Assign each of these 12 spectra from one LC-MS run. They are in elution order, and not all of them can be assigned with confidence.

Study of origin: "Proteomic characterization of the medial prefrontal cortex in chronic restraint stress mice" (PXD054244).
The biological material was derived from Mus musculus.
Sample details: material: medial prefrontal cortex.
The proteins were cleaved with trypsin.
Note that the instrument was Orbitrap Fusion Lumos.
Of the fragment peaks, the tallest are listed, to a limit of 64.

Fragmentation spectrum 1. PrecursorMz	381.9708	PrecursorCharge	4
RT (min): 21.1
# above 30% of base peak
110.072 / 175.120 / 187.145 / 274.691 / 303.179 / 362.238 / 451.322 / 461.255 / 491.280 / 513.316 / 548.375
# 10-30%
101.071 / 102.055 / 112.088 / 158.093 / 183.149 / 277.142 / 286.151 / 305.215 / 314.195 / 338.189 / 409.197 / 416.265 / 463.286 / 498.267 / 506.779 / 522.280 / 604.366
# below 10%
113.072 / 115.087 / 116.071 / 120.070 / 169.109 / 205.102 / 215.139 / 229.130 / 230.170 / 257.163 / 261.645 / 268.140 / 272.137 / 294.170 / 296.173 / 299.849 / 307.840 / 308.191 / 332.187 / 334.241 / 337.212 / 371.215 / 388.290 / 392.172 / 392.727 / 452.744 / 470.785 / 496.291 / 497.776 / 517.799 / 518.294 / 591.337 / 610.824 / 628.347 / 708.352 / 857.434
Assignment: [TMTpro]-GELHRDPLGAR (very strong)
Labelled peaks: 102.06: imm E, 110.07: imm H, 112.09: imm R-17, 158.09: y1-17, 175.12: y1, 229.13: y2-17, 257.16: y5^2+, 272.14: internal-RD, 286.15: y3-17, 294.17: internal-HR, 299.85: b5^3+, 303.18: y3, 305.22: whole tag, 307.84: y8^3+, 334.24: a1, 338.19: b6^3+, 362.24: b1, 371.22: b4^2+, 392.73: y7^2+, 409.20: internal-HRD, 416.27: y4, 452.74: y8-17^2+, 461.26: y8^2+, 463.29: a2, 491.28: b2, 496.29: y5-17, 497.78: b6-18^2+, 498.27: b6-17^2+, 506.78: b6^2+, 513.32: y5, 517.80: y9^2+, 522.28: internal-LHRD, 604.37: b3, 628.35: y6

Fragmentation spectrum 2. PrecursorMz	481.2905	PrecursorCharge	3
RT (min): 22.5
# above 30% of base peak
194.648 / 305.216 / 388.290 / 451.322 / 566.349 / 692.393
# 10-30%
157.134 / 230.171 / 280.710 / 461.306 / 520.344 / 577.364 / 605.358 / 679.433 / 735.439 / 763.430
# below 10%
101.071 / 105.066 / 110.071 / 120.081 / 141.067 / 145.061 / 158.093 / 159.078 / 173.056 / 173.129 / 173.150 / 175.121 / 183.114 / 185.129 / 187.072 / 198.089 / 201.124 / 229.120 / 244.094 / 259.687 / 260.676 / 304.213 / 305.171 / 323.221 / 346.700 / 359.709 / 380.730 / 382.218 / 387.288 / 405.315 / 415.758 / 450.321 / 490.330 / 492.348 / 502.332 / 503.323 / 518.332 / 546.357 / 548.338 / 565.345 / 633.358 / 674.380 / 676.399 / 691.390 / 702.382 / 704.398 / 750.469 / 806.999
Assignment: [TMTpro]-TASQAIDK[TMTpro] (weak) or [TMTpro]-TASQADIK[TMTpro] (very weak)
The order of two neighbouring residues is in doubt.
Labelled peaks for the first candidate: 101.07: imm Q, 305.22: whole tag, 451.32: y1, 548.34: y2-18, 566.35: y2, 674.38: b4-18, 679.43: y3, 692.39: b4, 735.44: a5, 750.47: y4, 763.43: b5

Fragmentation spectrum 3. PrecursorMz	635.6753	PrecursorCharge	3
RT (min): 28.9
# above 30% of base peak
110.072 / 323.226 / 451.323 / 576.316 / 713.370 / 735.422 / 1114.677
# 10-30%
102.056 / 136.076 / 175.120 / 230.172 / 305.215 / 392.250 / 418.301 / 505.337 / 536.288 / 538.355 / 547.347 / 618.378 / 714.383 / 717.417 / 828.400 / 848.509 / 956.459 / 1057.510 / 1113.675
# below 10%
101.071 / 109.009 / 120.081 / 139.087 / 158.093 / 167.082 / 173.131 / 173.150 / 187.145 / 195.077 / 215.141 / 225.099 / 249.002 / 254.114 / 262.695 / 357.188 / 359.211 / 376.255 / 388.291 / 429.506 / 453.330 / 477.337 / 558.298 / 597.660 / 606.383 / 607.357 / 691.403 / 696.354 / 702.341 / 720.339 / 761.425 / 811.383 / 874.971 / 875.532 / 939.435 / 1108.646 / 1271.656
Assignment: [TMTpro]-SLETLTQDHSNTVR (very strong)
Labelled peaks: 101.07: imm Q, 102.06: imm E, 110.07: imm H, 158.09: y1-17, 175.12: y1, 187.15: internal-TL-28, 215.14: internal-TL, 225.10: internal-HS, 305.22: whole tag, 357.19: y6^2+, 392.25: b1, 477.34: a2, 505.34: b2, 558.30: y5-18, 576.32: y5, 606.38: a3, 696.35: y6-17, 713.37: y6, 717.42: b4-18, 735.42: b4, 811.38: y7-17, 828.40: y7, 848.51: b5, 939.44: y8-17, 956.46: y8, 1057.51: y9, 1271.66: y11

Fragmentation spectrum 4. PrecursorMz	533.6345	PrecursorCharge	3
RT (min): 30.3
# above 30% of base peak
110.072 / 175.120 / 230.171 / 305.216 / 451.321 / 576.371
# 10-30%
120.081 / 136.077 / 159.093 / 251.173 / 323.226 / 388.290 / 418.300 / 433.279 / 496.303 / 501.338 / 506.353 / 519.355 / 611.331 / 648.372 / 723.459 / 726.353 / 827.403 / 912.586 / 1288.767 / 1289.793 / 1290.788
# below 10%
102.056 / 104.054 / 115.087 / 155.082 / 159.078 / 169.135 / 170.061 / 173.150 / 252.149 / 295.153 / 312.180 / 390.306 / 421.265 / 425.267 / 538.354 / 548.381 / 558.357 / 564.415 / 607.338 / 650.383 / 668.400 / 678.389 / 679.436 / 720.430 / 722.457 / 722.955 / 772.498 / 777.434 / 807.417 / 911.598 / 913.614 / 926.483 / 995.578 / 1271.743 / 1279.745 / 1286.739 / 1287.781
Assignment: [TMTpro]-LTGPVTDDALHR (very strong)
Labelled peaks: 110.07: imm H, 155.08: internal-GP, 159.08: internal-TG, 175.12: y1, 295.15: y2-17, 305.22: whole tag, 312.18: y2, 390.31: a1, 418.30: b1, 425.27: y3, 496.30: y4, 501.34: b2-18, 519.36: b2, 548.38: a3, 558.36: b3-18, 576.37: b3, 611.33: y5, 726.35: y6, 772.50: b5, 827.40: y7, 926.48: y8

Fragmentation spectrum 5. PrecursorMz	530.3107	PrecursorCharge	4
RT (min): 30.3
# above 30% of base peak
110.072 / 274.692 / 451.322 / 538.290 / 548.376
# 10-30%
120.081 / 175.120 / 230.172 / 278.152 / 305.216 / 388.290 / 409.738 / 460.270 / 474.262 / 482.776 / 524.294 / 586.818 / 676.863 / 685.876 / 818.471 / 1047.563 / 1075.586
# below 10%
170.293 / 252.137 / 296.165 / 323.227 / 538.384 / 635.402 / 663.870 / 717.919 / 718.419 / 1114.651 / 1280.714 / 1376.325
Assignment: [TMTpro]-RLEDEQPPTLSPK[TMTpro] (very strong)
Labelled peaks: 274.69: y2^2+, 278.15: internal-PPT-18, 296.17: internal-PPT, 305.22: whole tag, 409.74: b4^2+, 451.32: y1, 474.26: b5^2+, 538.29: b6^2+, 548.38: y2, 586.82: b7^2+, 635.40: y3, 676.86: b9-18^2+, 685.88: b9^2+, 818.47: b4, 1075.59: b6

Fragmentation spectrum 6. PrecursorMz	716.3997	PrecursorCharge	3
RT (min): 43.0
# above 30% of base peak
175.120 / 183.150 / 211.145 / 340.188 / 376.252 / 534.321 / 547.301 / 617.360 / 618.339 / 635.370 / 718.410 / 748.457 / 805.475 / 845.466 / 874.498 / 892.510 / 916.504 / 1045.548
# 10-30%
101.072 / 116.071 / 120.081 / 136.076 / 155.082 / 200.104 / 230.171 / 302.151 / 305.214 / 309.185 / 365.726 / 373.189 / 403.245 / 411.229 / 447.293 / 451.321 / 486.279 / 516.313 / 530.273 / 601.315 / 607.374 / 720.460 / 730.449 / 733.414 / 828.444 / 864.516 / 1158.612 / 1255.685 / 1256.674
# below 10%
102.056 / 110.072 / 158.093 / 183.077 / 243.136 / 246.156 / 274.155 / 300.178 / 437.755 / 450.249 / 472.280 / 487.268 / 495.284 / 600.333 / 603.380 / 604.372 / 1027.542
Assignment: [TMTpro]-AASTLGSPLEAQVAPGFAR (very strong)
Labelled peaks: 101.07: imm Q, 102.06: imm E, 120.08: imm F, 155.08: internal-PG, 158.09: y1-17, 175.12: y1, 183.15: internal-PL-28, 200.10: internal-AQ, 211.15: internal-PL, 243.14: internal-LE, 246.16: y2, 274.16: y5^2+, 302.15: internal-PGF, 305.21: whole tag, 340.19: internal-PLE, 373.19: internal-APGF, 376.25: b1, 447.29: b2, 450.25: y4, 516.31: b3-18, 530.27: y5-17, 534.32: b3, 547.30: y5, 601.32: y6-17, 607.37: a4, 617.36: b4-18, 618.34: y6, 635.37: b4, 720.46: a5, 730.45: b5-18, 748.46: b5, 805.48: b6, 828.44: y8-17, 845.47: y8, 864.52: a7, 874.50: b7-18, 892.51: b7, 916.50: y9, 1027.54: y10-18, 1045.55: y10, 1255.69: y12

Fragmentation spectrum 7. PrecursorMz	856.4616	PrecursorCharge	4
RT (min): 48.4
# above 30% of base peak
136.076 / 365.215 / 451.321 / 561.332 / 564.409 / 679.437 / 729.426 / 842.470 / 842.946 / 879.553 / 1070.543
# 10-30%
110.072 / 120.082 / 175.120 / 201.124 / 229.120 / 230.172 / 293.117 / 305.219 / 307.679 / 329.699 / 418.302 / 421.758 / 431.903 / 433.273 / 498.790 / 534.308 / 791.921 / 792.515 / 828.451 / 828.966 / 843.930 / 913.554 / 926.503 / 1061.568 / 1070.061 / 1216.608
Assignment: [TMTpro]-QQPALATALC[Carbamidomethyl]SHTPAASEYELSLDLK[TMTpro] (strong)
Labelled peaks: 110.07: imm H, 136.08: imm Y, 201.12: internal-LS, 229.12: internal-LD, 293.12: internal-EY, 305.22: whole tag, 433.27: b1, 451.32: y1, 561.33: b2, 564.41: y2, 679.44: y3, 729.43: b4, 791.92: b12^2+, 792.52: y4, 879.55: y5, 913.55: b6, 926.50: b15^2+, 1070.06: b18^2+

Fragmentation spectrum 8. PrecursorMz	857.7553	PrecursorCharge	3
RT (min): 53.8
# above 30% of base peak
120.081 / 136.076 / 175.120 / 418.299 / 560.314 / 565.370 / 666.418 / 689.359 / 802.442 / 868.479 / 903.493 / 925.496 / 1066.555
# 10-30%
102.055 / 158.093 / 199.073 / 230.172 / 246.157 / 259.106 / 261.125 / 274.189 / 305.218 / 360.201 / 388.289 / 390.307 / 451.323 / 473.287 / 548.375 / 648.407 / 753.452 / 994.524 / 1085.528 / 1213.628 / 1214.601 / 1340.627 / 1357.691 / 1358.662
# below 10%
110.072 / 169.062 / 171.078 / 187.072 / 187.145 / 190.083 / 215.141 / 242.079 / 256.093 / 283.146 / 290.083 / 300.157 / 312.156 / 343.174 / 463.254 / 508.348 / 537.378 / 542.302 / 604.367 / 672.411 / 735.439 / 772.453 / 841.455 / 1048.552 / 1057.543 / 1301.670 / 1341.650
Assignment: [TMTpro]-LFTSDGC[Carbamidomethyl]EGSFYTLESLNAR (very strong)
Labelled peaks: 102.06: imm E, 120.08: imm F, 136.08: imm Y, 158.09: y1-17, 169.06: internal-EG-18, 175.12: y1, 187.07: internal-EG, 187.15: internal-TL-28, 215.14: internal-TL, 246.16: y2, 290.08: internal-C[Carbamidomethyl]E, 305.22: whole tag, 343.17: y3-17, 360.20: y3, 390.31: a1, 418.30: b1, 473.29: y4, 537.38: a2, 542.30: y5-18, 560.31: y5, 565.37: b2, 648.41: b3-18, 666.42: b3, 689.36: y6, 735.44: b4-18, 753.45: b4, 802.44: y7, 868.48: b5, 903.49: y8, 925.50: b6, 1048.55: y9-18, 1066.56: y9, 1085.53: b7, 1213.63: y10, 1340.63: b10-18, 1357.69: y12

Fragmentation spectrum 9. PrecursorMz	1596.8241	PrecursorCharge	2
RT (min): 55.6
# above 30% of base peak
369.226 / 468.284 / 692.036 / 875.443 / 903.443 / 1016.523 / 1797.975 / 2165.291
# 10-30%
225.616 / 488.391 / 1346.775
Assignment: [TMTpro]-YFC[Carbamidomethyl]QLYTDPPQESYTTITVLVPPR (strong)
Labelled peaks: 369.23: y3, 468.28: b1, 875.44: a4, 903.44: b4, 1016.52: b5, 1346.78: y12, 1797.98: y16

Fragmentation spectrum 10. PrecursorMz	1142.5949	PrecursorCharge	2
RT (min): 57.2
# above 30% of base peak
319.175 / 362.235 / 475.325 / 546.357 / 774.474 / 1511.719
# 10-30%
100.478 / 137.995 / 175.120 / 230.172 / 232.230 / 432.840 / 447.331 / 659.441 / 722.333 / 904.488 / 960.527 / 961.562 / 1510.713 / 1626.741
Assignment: [TMTpro]-GIAIDWVAGNVYWTDSGR (strong)
Labelled peaks: 175.12: y1, 319.18: y3, 362.24: b1, 447.33: a2, 475.33: b2, 546.36: b3, 659.44: b4, 774.47: b5, 1510.71: y13

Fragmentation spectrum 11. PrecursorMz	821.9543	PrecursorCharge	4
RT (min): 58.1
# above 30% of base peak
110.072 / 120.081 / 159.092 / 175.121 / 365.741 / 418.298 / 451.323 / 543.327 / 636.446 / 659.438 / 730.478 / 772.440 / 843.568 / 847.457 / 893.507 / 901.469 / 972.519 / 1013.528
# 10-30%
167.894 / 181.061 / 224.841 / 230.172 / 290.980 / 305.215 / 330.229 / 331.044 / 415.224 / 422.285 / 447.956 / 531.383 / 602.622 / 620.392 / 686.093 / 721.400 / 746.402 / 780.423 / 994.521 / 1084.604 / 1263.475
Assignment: [TMTpro]-LLQALIVLEHHLGQGQEEAETQPALSR (strong)
Labelled peaks: 110.07: imm H, 175.12: y1, 305.22: whole tag, 418.30: b1, 531.38: b2, 543.33: y5, 659.44: b3, 730.48: b4, 772.44: y7, 843.57: b5, 901.47: y8, 972.52: y9

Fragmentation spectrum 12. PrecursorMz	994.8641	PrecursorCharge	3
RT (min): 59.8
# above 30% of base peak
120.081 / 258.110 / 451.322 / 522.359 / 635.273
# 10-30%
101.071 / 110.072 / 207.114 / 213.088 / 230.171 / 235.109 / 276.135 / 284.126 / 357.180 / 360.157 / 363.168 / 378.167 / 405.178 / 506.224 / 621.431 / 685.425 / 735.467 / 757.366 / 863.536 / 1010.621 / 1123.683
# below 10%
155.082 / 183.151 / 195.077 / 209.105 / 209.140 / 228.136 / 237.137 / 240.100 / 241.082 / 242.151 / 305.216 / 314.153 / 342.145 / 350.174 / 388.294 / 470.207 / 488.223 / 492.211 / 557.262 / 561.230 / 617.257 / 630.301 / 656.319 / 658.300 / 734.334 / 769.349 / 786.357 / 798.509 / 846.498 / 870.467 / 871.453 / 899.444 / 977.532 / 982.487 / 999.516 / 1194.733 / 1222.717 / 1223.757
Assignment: [Acetyl]-TSFQEVQLQTSNFAHVIFQNVAK[TMTpro] (very strong)
Labelled peaks: 101.07: imm Q, 110.07: imm H, 120.08: imm F, 207.11: internal-SF-28, 209.11: internal-AH, 209.14: internal-HV-28, 213.09: b2-18, 228.14: internal-VQ, 235.11: internal-SF, 237.14: internal-HV, 240.10: internal-QE-18, 242.15: internal-QL, 258.11: internal-QE, 276.14: internal-FQ, 305.22: whole tag, 350.17: a3, 357.18: internal-QEV, 360.16: b3-18, 363.17: internal-SFQ, 378.17: b3, 405.18: internal-FQE, 451.32: y1, 488.22: b4-18, 492.21: internal-SFQE, 506.22: b4, 522.36: y2, 617.26: b5-18, 621.43: y3, 635.27: b5, 734.33: b6, 735.47: y4, 846.50: y12^2+, 863.54: y5, 1123.68: y7